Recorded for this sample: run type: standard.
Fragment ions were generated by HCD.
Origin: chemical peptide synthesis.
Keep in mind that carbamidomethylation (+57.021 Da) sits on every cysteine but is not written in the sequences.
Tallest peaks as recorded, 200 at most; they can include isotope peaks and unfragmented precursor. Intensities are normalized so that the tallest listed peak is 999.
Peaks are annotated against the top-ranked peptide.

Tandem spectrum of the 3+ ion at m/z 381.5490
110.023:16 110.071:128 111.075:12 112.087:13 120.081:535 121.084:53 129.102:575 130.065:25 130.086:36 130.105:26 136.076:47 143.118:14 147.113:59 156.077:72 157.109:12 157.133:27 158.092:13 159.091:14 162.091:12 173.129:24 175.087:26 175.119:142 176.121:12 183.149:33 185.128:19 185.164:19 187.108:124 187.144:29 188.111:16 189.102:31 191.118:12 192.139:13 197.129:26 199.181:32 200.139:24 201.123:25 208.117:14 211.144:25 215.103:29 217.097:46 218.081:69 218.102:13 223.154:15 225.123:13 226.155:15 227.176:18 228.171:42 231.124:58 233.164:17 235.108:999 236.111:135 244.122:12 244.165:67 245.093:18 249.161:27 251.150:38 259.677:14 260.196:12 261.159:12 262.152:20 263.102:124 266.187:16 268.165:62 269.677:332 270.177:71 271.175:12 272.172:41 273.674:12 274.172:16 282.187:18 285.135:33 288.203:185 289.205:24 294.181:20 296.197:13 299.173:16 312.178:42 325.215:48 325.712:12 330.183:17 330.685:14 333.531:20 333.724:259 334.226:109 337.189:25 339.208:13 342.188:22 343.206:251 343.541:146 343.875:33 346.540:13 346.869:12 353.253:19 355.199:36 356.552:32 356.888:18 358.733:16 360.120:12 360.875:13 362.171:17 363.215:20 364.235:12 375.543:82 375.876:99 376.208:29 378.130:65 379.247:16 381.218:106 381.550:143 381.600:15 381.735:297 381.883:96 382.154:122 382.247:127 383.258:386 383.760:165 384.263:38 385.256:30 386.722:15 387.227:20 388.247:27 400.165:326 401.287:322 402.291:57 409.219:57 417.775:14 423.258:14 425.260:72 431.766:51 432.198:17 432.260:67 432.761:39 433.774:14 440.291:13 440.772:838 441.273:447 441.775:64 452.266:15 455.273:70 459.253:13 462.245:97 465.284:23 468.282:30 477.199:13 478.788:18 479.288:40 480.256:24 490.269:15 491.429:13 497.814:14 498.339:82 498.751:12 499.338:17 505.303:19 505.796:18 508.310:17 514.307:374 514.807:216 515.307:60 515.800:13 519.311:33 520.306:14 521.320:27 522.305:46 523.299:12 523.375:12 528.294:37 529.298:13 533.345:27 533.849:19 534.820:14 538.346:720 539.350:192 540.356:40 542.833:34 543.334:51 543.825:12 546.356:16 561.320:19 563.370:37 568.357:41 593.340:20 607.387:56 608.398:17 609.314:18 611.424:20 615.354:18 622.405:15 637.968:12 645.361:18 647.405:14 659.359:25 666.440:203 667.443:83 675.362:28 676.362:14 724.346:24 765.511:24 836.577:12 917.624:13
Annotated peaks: Imm-H 110.071, Imm-H isotope 111.075, Imm-R-NH3 112.087, Imm-F 120.081, Imm-F isotope 121.084, y(1)-H2O 157.109, y(1)-NH3 158.092, y(1) 175.119, y(1) isotope 176.121, internal-DV-CO 187.108, internal-DV-CO isotope 188.111, internal-IL-CO 199.181, internal-DV 215.103, internal-HI-CO 223.154, internal-IL 227.176, internal-VK 228.171, a(2) 235.108, a(2) isotope 236.111, b(2)-H2O 245.093, internal-HI 251.150, b(2) 263.102, y(4)(2+) 269.677, y(4)(2+) isotope 270.177, y(2)-NH3 271.175, y(2) 288.203, y(2) isotope 289.205, y(7)(3+) 294.181, y(5)-NH3(2+) 325.215, y(5)(2+) 333.724, y(5)(2+) isotope 334.226, y(8)(3+) 343.206, y(8)(3+) isotope 343.541, y(8)(3+) 2nd isotope 343.875, b(3)-H2O 360.120, internal-FDV 362.171, internal-HIL 364.235, precursor-H2O(3+) 375.543, precursor-NH3(3+) 375.876, precursor-NH3(3+) isotope 376.208, b(3) 378.130, internal-KHI 379.247, precursor(3+) 381.550, precursor(3+) isotope 381.883, y(6)(2+) 383.258, y(6)(2+) isotope 383.760, y(6)(2+) 2nd isotope 384.263, y(3) 401.287, y(3) isotope 402.291, y(7)-H2O(2+) 431.766, y(7)-NH3(2+) 432.260, y(7)-NH3(2+) isotope 432.761, y(7)(2+) 440.772, y(7)(2+) isotope 441.273, y(7)(2+) 2nd isotope 441.775, b(4) 477.199, internal-DVKH 480.256, internal-FDVK 490.269, y(8)-H2O(2+) 505.303, y(8)-NH3(2+) 505.796, y(8)(2+) 514.307, y(8)(2+) isotope 514.807, y(8)(2+) 2nd isotope 515.307, y(4)-NH3 521.320, y(4) 538.346, y(4) isotope 539.350, y(4) 2nd isotope 540.356, y(5) 666.440, y(5) isotope 667.443, b(6)-H2O 724.346, y(6) 765.511
Sequences that fit: {"DFDVKHILR": 0.99}
Formula: C52H83N15O14; Monoisotopic mass: 1141.6244 Da; Precursor error: +0.7 ppm; Cleavages seen: 8 of 8; Residues the ladder does not order: none